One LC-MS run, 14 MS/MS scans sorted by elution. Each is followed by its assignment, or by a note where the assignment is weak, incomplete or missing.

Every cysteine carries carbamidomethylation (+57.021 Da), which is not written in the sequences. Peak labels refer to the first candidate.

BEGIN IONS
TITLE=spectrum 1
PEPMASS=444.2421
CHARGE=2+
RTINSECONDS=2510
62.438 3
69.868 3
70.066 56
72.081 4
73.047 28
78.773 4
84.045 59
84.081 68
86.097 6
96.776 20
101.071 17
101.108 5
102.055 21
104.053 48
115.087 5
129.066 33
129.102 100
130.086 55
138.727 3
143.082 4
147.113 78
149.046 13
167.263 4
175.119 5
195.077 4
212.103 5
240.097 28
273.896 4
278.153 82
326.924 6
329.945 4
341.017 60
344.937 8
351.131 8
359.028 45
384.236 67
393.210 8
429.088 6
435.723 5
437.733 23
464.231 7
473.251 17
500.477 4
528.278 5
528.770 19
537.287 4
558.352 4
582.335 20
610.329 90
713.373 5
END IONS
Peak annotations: y1 at 147.113, y2 at 278.153, b3 at 384.236, b5 at 610.329, y1-H2O at 129.102, y1-NH3 at 130.086, y6-H2O at 713.373, a5 at 582.335, parent-NH3²⁺ at 435.723, int(NP) at 212.103, imm. P at 70.066, imm. E-H2O at 84.045, imm. K-NH3 at 84.081, imm. L/I at 86.097, imm. K at 101.108, imm. E at 102.055, imm. M at 104.053
ID: RINPEMK (55%); other (45%)
Observed mass: 886.470 Da

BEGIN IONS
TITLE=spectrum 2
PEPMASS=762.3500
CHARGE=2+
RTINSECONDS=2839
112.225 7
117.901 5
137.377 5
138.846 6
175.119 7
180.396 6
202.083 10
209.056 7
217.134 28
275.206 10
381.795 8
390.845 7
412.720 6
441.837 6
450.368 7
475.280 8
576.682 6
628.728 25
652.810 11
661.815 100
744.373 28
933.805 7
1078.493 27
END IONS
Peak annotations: y2 at 275.206, y10 at 1078.493, y12²⁺ at 661.815, b2 at 202.083, y12-H2O²⁺ at 652.810
ID: SNPFGDTTAENDKK (60%); other (40%)
Observed mass: 1522.685 Da

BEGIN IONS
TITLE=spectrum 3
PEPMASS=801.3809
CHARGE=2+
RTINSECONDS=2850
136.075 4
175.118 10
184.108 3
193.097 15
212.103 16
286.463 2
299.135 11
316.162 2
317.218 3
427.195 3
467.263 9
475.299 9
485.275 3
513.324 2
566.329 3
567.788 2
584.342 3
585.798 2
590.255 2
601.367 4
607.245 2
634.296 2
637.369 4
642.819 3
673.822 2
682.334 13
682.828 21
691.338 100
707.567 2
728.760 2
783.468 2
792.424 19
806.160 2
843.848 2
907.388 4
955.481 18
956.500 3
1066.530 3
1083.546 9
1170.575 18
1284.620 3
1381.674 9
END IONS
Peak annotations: y1 at 175.118, y4 at 475.299, y7 at 792.424, y8 at 955.481, y9 at 1083.546, y10 at 1170.575, y10²⁺ at 585.798, y11 at 1284.620, y11²⁺ at 642.819, y12 at 1381.674, y12²⁺ at 691.338, y9-NH3 at 1066.530, y11-NH3²⁺ at 634.296, y12-H2O²⁺ at 682.334, y12-NH3²⁺ at 682.828, a2 at 193.097, int(PN-CO) at 184.108, int(PN) at 212.103, int(PNS) at 299.135, int(PNSQ) at 427.195, int(PNSQY) at 590.255, imm. Y at 136.075
ID: GYPNSQYTTDATKR (99%)
Mods: none
Chemical formula: C68H104N20O25
Backbone bonds with an ion: 8 of 13
Observed mass: 1600.747 Da

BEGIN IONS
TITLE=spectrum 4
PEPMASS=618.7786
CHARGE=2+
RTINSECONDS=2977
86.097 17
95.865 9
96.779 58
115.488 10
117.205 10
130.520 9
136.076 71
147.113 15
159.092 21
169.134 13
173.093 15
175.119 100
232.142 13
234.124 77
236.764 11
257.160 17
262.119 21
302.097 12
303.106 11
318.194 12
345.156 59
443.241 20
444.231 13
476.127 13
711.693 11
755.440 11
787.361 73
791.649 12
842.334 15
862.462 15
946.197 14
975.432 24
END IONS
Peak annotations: y1 at 175.119, y6 at 787.361, y8 at 975.432, b2 at 262.119, a2 at 234.124
ID: NFSTPEEQER (90%)
Mods: none
Chemical formula: C51H77N15O21
Backbone bonds with an ion: 3 of 9
Observed mass: 1235.543 Da

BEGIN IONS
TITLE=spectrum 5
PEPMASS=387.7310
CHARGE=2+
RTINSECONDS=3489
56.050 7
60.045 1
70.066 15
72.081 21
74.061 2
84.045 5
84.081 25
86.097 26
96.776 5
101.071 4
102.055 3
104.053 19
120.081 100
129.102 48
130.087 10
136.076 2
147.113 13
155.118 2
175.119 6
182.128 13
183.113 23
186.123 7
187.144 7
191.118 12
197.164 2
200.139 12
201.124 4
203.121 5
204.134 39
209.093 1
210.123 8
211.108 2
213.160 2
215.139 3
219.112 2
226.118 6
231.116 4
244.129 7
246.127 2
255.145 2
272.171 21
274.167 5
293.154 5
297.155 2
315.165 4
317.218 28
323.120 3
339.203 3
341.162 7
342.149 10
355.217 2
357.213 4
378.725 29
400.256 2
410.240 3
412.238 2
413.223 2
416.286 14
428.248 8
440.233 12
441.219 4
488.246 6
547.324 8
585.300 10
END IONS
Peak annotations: y1 at 147.113, y2 at 204.134, y3 at 317.218, y4 at 416.286, y5 at 547.324, y5²⁺ at 274.167, y1-H2O at 129.102, y1-NH3 at 130.087, y2-H2O at 186.123, b2-H2O at 210.123, b2-NH3 at 211.108, b3-H2O at 341.162, b3-NH3 at 342.149, b4-H2O at 440.233, b4-NH3 at 441.219, a1 at 101.071, a2 at 200.139, parent-H2O²⁺ at 378.725, int(VM-CO) at 203.121, int(VI) at 213.160, int(VM) at 231.116, imm. V at 72.081, imm. Q-NH3 at 84.045, imm. K-NH3 at 84.081, imm. L/I at 86.097, imm. M at 104.053
ID: QVMVIGK (99%)
Mods: none
Chemical formula: C34H63N9O9S
Backbone bonds with an ion: 5 of 6
Observed mass: 773.447 Da

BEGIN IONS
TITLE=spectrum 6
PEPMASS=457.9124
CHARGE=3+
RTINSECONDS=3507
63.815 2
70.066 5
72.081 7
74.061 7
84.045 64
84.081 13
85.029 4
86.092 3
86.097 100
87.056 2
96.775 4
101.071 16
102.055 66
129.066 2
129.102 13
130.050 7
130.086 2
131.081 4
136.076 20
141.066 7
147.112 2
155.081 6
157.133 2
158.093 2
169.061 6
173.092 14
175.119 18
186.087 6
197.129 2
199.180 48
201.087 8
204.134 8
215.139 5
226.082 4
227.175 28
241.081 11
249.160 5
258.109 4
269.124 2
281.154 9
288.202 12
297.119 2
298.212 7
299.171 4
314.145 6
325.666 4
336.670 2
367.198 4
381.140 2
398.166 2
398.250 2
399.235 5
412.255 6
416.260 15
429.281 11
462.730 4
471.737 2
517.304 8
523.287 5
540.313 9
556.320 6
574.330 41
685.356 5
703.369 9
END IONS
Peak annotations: y1 at 175.119, y2 at 288.202, y3 at 416.260, y4 at 517.304, y5 at 574.330, y6 at 703.369, b2 at 227.175, b3 at 298.212, b4 at 412.255, b5 at 540.313, y1-NH3 at 158.093, y3-H2O at 398.250, y3-NH3 at 399.235, y5-H2O at 556.320, y6-H2O at 685.356, y8-H2O²⁺ at 471.737, b5-NH3 at 523.287, a2 at 199.180, int(AN) at 186.087, int(QE) at 258.109, int(LAN) at 299.171, int(ANQ) at 314.145, imm. T at 74.061, imm. E-H2O at 84.045, imm. L/I at 86.097, imm. N at 87.056, imm. Q at 101.071, imm. E at 102.055
ID: LLANQEEGTQIR (99%)
Mods: none
Chemical formula: C57H98N18O21
Backbone bonds with an ion: 10 of 11
Observed mass: 1370.715 Da

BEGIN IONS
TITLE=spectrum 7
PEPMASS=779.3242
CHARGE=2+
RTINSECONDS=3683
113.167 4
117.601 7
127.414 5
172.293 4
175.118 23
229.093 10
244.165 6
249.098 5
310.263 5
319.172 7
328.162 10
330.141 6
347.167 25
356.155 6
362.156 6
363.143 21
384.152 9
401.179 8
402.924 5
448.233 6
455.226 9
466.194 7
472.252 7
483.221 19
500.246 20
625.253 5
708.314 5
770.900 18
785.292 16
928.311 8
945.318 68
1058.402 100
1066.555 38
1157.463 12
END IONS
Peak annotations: y1 at 175.118, y3 at 347.167, y5 at 625.253, y6 at 785.292, y7 at 945.318, y8 at 1058.402, y9 at 1157.463, b4 at 401.179, b5 at 500.246, y3-NH3 at 330.141, y7-NH3 at 928.311, b4-NH3 at 384.152, b5-NH3 at 483.221, a5 at 472.252, int(NN) at 229.093, int(NNV) at 328.162
ID: ATNNVICCYDGDR (99%)
Mods: only the fixed ones
Chemical formula: C61H96N20O24S2
Backbone bonds with an ion: 7 of 12
Observed mass: 1556.634 Da

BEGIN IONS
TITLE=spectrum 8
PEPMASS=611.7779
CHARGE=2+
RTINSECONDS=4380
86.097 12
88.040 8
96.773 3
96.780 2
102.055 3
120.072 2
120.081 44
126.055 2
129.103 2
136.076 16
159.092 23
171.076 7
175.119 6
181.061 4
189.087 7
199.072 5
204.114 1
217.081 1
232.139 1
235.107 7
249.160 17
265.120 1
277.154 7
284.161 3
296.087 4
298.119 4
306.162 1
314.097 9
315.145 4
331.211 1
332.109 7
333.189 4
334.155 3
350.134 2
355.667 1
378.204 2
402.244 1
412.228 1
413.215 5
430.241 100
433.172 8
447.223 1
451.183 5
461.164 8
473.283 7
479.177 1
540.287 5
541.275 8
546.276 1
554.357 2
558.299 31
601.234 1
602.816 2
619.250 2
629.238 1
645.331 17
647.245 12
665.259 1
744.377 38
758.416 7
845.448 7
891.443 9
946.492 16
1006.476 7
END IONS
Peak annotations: y1 at 175.119, y3 at 333.189, y4 at 430.241, y5 at 558.299, y6 at 744.377, y7 at 891.443, y8 at 1006.476, b2 at 217.081, b3 at 332.109, b4 at 479.177, b5 at 665.259, y4-H2O at 412.228, y4-NH3 at 413.215, y5-H2O at 540.287, y5-NH3 at 541.275, b2-H2O at 199.072, b3-H2O at 314.097, b4-H2O at 461.164, b5-H2O at 647.245, a1 at 102.055, a2 at 189.087, a4 at 451.183, int(FW-CO) at 306.162, int(WQ) at 315.145, int(FW) at 334.155, int(SDF) at 350.134, imm. D at 88.040, imm. F at 120.081, imm. W at 159.092
ID: ESDFWQPGTR (99%)
Mods: none
Chemical formula: C54H75N15O18
Backbone bonds with an ion: 7 of 9
Observed mass: 1221.541 Da
Probably co-isolated: LYTSLGDAAVGR (2+), giving y2 at 232.139, b2 at 277.154, y3 at 331.211, b3 at 378.204, y4 at 402.244, y5 at 473.283, y7 at 645.331, y8 at 758.416, y9 at 845.448, y10 at 946.492

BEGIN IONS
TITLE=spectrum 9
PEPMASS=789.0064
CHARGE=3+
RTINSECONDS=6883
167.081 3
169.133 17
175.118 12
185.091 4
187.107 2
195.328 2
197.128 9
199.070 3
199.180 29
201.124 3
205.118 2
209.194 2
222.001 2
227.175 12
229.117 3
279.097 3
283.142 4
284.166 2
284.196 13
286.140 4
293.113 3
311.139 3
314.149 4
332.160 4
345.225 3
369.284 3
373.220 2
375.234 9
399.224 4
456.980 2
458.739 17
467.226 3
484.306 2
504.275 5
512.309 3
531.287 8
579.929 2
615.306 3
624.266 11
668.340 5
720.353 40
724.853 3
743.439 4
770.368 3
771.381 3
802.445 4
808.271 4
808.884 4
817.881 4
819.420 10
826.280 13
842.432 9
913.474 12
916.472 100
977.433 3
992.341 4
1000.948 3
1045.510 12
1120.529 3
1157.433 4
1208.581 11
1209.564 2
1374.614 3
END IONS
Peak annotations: y1 at 175.118, y3 at 375.234, y4 at 504.275, y6 at 720.353, y7 at 819.420, y8 at 916.472, y8²⁺ at 458.739, y9 at 1045.510, y10 at 1208.581, y13²⁺ at 770.368, b2 at 279.097, b7 at 826.280, b10 at 1157.433, y5-H2O at 615.306, b7-H2O at 808.271, int(PS-H2O) at 167.081, int(PV-CO) at 169.133, int(PS) at 185.091, int(VS) at 187.107, int(PV) at 197.128, int(SI) at 201.124, int(FY-CO) at 283.142, int(YE) at 293.113, int(FY) at 311.139, int(PSF-H2O) at 314.149, int(PSF) at 332.160, int(PSFYE) at 624.266
ID: YDSGCGWPSFYEPVSEESIR (99%)
Mods: only the fixed ones
Chemical formula: C105H145N25O36S
Backbone bonds with an ion: 10 of 19
Observed mass: 2363.997 Da

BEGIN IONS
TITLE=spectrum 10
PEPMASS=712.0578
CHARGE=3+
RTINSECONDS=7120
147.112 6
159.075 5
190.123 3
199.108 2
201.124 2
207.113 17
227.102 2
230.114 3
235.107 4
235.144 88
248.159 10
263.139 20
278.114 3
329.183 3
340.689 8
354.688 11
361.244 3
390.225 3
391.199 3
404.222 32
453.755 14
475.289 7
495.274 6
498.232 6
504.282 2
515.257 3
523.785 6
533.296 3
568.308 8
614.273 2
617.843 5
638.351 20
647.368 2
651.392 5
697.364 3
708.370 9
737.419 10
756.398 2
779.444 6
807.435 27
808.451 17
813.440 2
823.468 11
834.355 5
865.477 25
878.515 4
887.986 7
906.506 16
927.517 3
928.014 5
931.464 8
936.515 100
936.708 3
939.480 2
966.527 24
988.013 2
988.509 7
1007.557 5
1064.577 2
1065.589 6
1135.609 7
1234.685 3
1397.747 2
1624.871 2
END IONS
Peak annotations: y1 at 147.112, y2 at 248.159, y3 at 361.244, y4 at 475.289, y5 at 638.351, y6 at 737.419, y7 at 808.451, y8 at 865.477, y9 at 966.527, y10 at 1065.589, y10²⁺ at 533.296, y15²⁺ at 823.468, y16²⁺ at 887.986, y17²⁺ at 936.515, b2 at 263.139, b13 at 1397.747, y17-H2O²⁺ at 927.517, y17-NH3²⁺ at 928.014, a2 at 235.144, int(TG) at 159.075, int(PE-CO) at 199.108, int(VT) at 201.124, int(PE) at 227.102, int(TGA) at 230.114, int(YN) at 278.114, int(NLT) at 329.183, int(YNL) at 391.199, int(PEDR) at 498.232, int(PEDRPI) at 708.370
ID: YVPEDRPIVVTGAVYNLTK (99%)
Mods: none
Chemical formula: C98H156N24O29
Backbone bonds with an ion: 13 of 18
Observed mass: 2133.152 Da

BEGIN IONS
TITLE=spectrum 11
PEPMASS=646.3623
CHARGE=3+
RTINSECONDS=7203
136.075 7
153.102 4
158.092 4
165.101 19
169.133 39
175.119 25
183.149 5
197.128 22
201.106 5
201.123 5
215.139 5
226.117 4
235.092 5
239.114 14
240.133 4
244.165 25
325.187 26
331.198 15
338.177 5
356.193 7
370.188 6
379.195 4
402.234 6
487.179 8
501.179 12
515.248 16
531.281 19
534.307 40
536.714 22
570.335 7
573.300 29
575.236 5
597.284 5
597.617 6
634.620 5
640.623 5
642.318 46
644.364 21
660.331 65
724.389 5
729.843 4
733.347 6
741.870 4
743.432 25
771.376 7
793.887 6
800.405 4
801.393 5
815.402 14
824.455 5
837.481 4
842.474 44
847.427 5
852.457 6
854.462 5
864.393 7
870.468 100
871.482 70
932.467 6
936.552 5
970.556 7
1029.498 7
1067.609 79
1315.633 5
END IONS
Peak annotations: y2 at 244.165, y3 at 331.198, y4 at 402.234, y5 at 531.281, y6 at 644.364, y7 at 743.432, y8 at 871.482, y9 at 970.556, y10 at 1067.609, y10²⁺ at 534.307, b5 at 573.300, b6 at 660.331, b7²⁺ at 379.195, b8 at 870.468, y8-NH3 at 854.462, b6-H2O at 642.318, b7-H2O²⁺ at 370.188, b8-H2O at 852.457, a8 at 842.474, int(PV-CO) at 169.133, int(PV) at 197.128, int(SL) at 201.123, int(PVQ) at 325.187
ID: RTSLDSPLPVQVLEASPK (99%)
Mods: none
Chemical formula: C85H145N23O28
Backbone bonds with an ion: 12 of 17
Observed mass: 1936.065 Da

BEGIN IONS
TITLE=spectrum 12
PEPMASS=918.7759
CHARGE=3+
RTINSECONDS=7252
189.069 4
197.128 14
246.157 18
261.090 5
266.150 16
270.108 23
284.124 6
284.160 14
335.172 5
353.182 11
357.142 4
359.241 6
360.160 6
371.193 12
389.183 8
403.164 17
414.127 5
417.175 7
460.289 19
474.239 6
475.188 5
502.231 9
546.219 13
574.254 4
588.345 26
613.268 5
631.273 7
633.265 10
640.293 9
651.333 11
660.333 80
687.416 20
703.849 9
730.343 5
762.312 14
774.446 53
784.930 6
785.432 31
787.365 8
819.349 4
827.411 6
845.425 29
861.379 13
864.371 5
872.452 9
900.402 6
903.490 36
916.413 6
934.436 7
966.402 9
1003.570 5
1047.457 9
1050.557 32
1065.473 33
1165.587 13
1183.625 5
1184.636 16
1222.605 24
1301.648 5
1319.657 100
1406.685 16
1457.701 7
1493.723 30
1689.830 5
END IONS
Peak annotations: y2 at 246.157, y3 at 359.241, y4 at 460.289, y5 at 588.345, y6 at 687.416, y7 at 774.446, y8 at 903.490, y9 at 1050.557, y10 at 1165.587, y11 at 1222.605, y12 at 1319.657, y12²⁺ at 660.333, y13 at 1406.685, y13²⁺ at 703.849, y14 at 1493.723, y16 at 1689.830, y16²⁺ at 845.425, b2 at 189.069, b4 at 403.164, b5 at 502.231, b6 at 633.265, b7 at 762.312, b8 at 861.379, b10 at 1065.473, y12-H2O at 1301.648, y12-H2O²⁺ at 651.333, b9-H2O at 900.402, b10-H2O at 1047.457, a5 at 474.239, int(PV) at 197.128, int(ME) at 261.090, int(PVS-H2O) at 266.150, int(PGD) at 270.108, int(PVS) at 284.160, int(SPGD) at 357.142, int(VME) at 360.160, int(GVDV) at 371.193, int(PGDF) at 417.175, int(DVME) at 475.188, int(PGDFE) at 546.219
ID: MGVDVMEVGFPVSSPGDFESVQTIAR (99%)
Mods: none
Chemical formula: C120H188N30O40S2
Backbone bonds with an ion: 20 of 25
Observed mass: 2753.306 Da

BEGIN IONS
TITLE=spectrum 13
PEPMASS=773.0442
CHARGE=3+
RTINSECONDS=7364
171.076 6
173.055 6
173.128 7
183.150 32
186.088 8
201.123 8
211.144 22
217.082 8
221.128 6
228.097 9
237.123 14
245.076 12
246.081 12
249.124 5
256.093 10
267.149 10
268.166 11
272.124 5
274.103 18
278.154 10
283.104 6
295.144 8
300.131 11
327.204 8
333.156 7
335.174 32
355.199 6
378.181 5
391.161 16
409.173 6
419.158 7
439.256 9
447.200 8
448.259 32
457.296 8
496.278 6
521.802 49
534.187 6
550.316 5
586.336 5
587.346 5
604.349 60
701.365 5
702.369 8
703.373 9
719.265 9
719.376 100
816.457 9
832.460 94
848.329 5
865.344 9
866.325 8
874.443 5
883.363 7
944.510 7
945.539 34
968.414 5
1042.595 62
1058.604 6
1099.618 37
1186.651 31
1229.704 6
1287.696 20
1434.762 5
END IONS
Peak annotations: y2 at 278.154, y3 at 335.174, y4 at 448.259, y6 at 604.349, y7 at 719.376, y8 at 832.460, y9 at 945.539, y10 at 1042.595, y10²⁺ at 521.802, y11 at 1099.618, y11²⁺ at 550.316, y12 at 1186.651, y13 at 1287.696, y14 at 1434.762, b2 at 173.055, b3 at 274.103, b8 at 883.363, y7-H2O at 701.365, b3-H2O at 256.093, b4-H2O at 419.158, b5-NH3 at 534.187, b7-NH3 at 719.265, b8-H2O at 865.344, b8-NH3 at 866.325, int(PL-CO) at 183.150, int(GQ) at 186.088, int(PL) at 211.144, int(DT) at 217.082, int(FT-CO) at 221.128, int(FT) at 249.124, int(FF-CO) at 267.149, int(GPL) at 268.166, int(DGV) at 272.124, int(FF) at 295.144, int(NGQ) at 300.131, int(GVLG) at 327.204, int(GQF) at 333.156, int(SGPL) at 355.199, int(PLID) at 439.256, int(NGQF) at 447.200, int(PLIDG) at 496.278
ID: GDTYNGQFFTSGPLIDGVLGMK (99%)
Mods: none
Chemical formula: C104H157N25O33S
Backbone bonds with an ion: 14 of 21
Observed mass: 2316.111 Da

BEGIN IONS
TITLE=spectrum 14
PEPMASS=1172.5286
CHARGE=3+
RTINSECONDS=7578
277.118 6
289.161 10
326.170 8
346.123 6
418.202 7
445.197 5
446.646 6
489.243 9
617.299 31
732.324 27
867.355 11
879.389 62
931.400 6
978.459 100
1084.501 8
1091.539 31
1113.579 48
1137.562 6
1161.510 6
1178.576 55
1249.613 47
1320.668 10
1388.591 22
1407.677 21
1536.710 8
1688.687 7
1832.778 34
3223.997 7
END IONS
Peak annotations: y2 at 289.161, y3 at 418.202, y4 at 489.243, y5 at 617.299, y6 at 732.324, y7 at 879.389, y8 at 978.459, y9 at 1091.539, y10 at 1178.576, y11 at 1249.613, y13 at 1407.677, y14 at 1536.710, b13 at 1388.591, b16²⁺ at 867.355, b17 at 1832.778, int(EF) at 277.118, int(TDE) at 346.123
ID: MAEEFGLHGGMEVTDEVFESAASIVFDQAENR (99%)
Mods: none
Chemical formula: C151H227N39O54S2
Backbone bonds with an ion: 15 of 31
Observed mass: 3514.564 Da

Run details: The study covers Escherichia coli and Bacillus subtilis subsp. subtilis 6051-HGW. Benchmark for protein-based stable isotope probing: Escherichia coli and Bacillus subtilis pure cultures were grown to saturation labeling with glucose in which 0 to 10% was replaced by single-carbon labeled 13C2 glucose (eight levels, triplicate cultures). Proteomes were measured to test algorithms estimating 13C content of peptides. Sample details: strain: K12; material: cells; medium: M9 minimal medium with glucose; treatment: glucose-2-13C labeling; dose: 0% 13C2 glucose (natural abundance). Proteins were proteolysed with trypsin. The spectra come from Q Exactive Plus, and fragmentation was by HCD.